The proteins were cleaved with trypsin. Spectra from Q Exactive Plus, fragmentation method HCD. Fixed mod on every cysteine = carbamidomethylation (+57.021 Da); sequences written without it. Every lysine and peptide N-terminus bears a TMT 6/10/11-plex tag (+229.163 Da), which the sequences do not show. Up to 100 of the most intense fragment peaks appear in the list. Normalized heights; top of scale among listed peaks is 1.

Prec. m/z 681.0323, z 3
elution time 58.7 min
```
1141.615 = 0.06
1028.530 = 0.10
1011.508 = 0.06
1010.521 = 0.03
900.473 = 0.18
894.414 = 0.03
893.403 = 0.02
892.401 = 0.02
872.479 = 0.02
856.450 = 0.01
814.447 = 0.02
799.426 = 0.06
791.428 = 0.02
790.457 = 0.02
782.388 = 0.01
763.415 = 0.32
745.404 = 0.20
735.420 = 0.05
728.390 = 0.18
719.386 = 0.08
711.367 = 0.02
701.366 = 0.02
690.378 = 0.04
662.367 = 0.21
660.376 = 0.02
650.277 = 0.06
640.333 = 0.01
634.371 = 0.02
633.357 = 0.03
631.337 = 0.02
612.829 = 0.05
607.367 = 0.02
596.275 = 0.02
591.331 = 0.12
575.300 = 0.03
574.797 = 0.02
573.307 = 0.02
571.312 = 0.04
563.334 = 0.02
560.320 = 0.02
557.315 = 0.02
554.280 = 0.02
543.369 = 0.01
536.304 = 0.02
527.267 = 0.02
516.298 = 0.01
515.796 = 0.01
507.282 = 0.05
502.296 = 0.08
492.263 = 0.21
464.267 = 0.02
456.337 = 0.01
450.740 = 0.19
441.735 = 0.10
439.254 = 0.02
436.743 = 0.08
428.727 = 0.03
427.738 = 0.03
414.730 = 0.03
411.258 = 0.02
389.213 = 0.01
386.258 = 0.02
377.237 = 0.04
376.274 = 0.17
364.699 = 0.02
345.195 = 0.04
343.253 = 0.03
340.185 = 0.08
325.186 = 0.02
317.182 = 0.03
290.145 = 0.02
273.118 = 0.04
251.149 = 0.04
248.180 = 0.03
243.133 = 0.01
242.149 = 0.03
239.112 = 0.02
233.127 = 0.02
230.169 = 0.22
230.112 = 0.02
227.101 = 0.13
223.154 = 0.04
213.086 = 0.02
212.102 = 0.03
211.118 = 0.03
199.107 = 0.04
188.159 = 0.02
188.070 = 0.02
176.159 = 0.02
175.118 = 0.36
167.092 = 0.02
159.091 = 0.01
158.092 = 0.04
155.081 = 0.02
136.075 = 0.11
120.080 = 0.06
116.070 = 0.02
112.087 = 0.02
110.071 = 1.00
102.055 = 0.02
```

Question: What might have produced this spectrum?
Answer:
- FDVATHLQTAPELVDR, probability 0.99

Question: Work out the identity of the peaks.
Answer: 102.055 E immonium, 110.071 H immonium, 112.087 R-NH3 immonium, 120.080 F immonium, 158.092 y1-NH3, 175.118 y1, 199.107 internal PE-CO, 211.118 internal TH-CO, 212.102 internal QT-H2O, 223.154 internal HL-CO, 227.101 internal PE, 230.112 internal QT, 230.169 intact tag, 239.112 internal TH, 242.149 internal LQ, 243.133 internal EL, 251.149 internal HL, 273.118 y2-NH3, 290.145 y2, 340.185 internal PEL, 364.699 y6 2+, 377.237 b1, 389.213 y3, 439.254 internal PELV, 441.735 b6-H2O 2+, 450.740 b6 2+, 464.267 a2, 492.263 b2, 502.296 y4, 507.282 b7 2+, 554.280 internal PELVD, 563.334 a3, 571.312 b8 2+, 591.331 b3, 612.829 b9-H2O 2+, 631.337 y5, 634.371 a4, 662.367 b4, 711.367 y6-NH3, 728.390 y6, 735.420 a5, 745.404 b5-H2O, 763.415 b5, 799.426 y7, 872.479 a6, 900.473 b6, 1010.521 y9-H2O, 1011.508 y9-NH3, 1028.530 y9, 1141.615 b8

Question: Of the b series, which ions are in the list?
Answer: b1, b2, b3, b4, b5, b6, b7 and b8.